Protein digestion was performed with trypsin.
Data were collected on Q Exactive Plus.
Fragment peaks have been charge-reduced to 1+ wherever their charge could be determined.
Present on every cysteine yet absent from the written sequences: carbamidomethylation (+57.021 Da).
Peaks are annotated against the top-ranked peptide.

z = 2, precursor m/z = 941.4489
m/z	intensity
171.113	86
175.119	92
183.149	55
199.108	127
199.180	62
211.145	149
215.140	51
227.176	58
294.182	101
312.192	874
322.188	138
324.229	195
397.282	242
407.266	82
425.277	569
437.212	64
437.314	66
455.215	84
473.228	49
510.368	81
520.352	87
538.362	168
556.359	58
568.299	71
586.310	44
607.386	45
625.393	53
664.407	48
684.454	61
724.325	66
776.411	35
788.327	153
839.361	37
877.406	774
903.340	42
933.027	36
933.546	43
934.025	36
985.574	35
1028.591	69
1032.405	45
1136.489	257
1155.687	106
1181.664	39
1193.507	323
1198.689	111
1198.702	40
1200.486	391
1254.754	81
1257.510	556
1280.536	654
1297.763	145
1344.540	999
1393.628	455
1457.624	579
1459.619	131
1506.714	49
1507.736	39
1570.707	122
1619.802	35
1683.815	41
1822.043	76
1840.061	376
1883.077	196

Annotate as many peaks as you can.
y1 (175.12), y6 (788.33), y8 (1032.41), y10 (1200.49), y11 (1257.51), y12 (1344.54), y13 (1457.62), y14 (1570.71), b2 (199.11), b3 (312.19), b4 (425.28), b5 (538.36), b6 (625.39), y6-CH4SO (724.33), y7-CH4SO (839.36), y10-CH4SO (1136.49), y11-CH4SO (1193.51), y12-CH4SO (1280.54), y13-CH4SO (1393.63), y14-CH4SO (1506.71), y15-CH4SO (1619.80), b3-H2O (294.18), b4-H2O (407.27), b5-H2O (520.35), b6-H2O (607.39), b7-H2O (664.41), a2 (171.11), a4 (397.28), a5 (510.37), int(PL-CO) (183.15), int(LI-CO) (199.18), int(PL) (211.15), int(LI) (227.18), int(PLI) (324.23), int(PLII) (437.31), y14-CH4SO isotope (1507.74)

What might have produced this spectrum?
{"TPLIISGPAEDSSEM[+15.9949]YR": "99%"}

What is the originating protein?
Protein translocase subunit SecA (secA, A0A6S5JML9), residues 221 to 237.

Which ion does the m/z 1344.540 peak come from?
mz=1344.540; ion=y12; description=the last 12 residues (SGPAEDSSEMYR), charge 1+